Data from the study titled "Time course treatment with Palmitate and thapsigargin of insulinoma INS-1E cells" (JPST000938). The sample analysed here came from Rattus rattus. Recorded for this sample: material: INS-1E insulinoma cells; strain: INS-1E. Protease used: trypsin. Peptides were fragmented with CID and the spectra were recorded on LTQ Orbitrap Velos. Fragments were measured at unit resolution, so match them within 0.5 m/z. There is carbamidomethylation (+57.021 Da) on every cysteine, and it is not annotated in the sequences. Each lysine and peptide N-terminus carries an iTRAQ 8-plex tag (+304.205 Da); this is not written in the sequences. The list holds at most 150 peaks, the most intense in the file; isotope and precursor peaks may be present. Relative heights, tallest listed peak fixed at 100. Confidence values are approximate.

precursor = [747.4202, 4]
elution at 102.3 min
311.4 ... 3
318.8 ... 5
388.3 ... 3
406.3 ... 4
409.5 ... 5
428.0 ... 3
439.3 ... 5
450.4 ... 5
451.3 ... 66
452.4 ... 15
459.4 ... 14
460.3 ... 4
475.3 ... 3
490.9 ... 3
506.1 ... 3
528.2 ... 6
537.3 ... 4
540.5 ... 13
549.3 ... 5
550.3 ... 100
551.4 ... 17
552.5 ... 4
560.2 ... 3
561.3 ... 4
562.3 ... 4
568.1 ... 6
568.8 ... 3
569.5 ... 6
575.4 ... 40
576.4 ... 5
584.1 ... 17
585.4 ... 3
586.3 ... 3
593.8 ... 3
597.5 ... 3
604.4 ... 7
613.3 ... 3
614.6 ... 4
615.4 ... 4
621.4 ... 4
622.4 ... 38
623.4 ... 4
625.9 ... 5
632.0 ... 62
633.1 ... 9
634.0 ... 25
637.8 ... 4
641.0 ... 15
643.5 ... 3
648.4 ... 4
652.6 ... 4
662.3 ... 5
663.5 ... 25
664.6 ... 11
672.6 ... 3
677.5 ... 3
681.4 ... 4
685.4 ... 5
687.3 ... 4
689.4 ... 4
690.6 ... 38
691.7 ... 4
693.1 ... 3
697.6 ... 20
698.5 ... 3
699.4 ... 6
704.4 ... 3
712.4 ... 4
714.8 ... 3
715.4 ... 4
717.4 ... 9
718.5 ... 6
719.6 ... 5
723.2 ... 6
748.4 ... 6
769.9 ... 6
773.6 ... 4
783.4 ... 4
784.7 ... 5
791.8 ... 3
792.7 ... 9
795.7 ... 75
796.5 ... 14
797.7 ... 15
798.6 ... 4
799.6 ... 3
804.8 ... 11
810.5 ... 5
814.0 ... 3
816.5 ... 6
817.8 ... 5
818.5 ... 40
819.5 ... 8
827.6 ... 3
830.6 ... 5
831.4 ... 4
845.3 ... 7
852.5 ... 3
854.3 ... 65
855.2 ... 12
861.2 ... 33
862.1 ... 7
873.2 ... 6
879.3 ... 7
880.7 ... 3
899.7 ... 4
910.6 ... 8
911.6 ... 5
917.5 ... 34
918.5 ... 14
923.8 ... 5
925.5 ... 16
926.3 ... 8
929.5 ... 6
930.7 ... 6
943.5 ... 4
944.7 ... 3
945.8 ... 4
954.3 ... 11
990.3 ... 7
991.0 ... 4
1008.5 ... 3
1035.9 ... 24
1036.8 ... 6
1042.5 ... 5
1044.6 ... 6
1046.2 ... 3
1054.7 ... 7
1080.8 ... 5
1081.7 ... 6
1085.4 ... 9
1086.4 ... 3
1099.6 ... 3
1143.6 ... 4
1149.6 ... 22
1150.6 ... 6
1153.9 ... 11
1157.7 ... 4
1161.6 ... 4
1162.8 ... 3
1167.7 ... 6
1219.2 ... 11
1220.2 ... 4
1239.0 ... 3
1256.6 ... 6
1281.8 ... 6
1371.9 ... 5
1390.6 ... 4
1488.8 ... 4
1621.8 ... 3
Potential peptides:
1) TSEPVVYSLITLLEEESEIVK | firm, 99%
Molecular formula: C121[13C]14H224N28[15N]2O44
Precursor mass error: -3.6 ppm
Intensity explained: 56%
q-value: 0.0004
Source protein: RNA helicase (Dhx57, A0A0G2JZH9)
Residues: 501-521
Measured neutral mass: 2985.652 Da
Order not shown by the fragments: S2-E3, P4-V5, T11-L12, E15-S17
Annotated peaks: 451.3 y1, 550.3 y2, 663.5 y3, 792.7 y4, 634.0 y8^2, 690.6 y9^2, 797.7 y11^2, 854.3 y12^2, 910.6 y13^2, 954.3 y14^2, 1035.9 y15^2, 1085.4 y16^2, 406.3 b1, 622.4 b3, 818.5 b5, 917.5 b6, 459.4 b6^2, 1167.7 b8, 641.0 b9^2, 697.6 b10^2, 804.8 b12^2, 861.2 b13^2, 925.5 b14^2, 1219.2 b19^2, 1149.6 b8-H2O, 795.7 b12-H2O^2, 1153.9 b18-H2O^2, 452.4 y1 iso1, 551.4 y2 iso1, 623.4 b3 iso1, 664.6 y3 iso1, 819.5 b5 iso1, 918.5 b6 iso1, 1150.6 b8-H2O iso1